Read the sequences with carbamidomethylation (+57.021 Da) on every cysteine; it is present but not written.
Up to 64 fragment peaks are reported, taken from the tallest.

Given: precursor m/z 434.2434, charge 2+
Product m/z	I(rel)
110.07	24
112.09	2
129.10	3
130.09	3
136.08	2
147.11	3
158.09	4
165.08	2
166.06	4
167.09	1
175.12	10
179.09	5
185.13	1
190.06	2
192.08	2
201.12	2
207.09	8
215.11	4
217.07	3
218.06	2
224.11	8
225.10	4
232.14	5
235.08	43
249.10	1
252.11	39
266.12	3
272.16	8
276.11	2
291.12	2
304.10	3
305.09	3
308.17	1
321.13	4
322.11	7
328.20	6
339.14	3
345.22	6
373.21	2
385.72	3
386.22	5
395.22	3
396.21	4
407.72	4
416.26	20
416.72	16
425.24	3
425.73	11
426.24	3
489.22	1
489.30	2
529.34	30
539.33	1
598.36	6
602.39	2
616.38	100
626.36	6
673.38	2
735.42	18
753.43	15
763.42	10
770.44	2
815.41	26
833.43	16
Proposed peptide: NHSLALGR, probability 0.50 / NHSLAIGR, probability 0.50
Observed mass: 866.472 Da
Peaks accounted for, assuming the first: imm. H at 110.07, imm. R-NH3 at 112.09, y1-NH3 at 158.09, y1 at 175.12, internal-LA at 185.13, internal-SL at 201.12, internal-HS-H2O at 207.09, y2-NH3 at 215.11, a2 at 224.11, internal-HS at 225.10, y2 at 232.14, b2-NH3 at 235.08, b2 at 252.11, internal-SLA at 272.16, b3-H2O at 321.13, b3-NH3 at 322.11, y3-NH3 at 328.20, b3 at 339.14, y3 at 345.22, y4 at 416.26, prec-H2O++ at 425.24, prec-NH3++ at 425.73, y5 at 529.34, y6-H2O at 598.36, y6 at 616.38, y7-H2O at 735.42, y7 at 753.43

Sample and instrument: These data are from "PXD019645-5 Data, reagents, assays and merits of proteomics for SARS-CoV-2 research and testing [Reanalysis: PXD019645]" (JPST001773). Deep-scale proteomes of cell line models used in SARS-CoV-2 research (Calu-3, Caco-2, ACE2-transfected A549, Vero E6) and proteome changes upon viral infection of Vero E6 cells, reanalysed here. The sample was digested using trypsin. Instrument for these spectra: Orbitrap Fusion Lumos.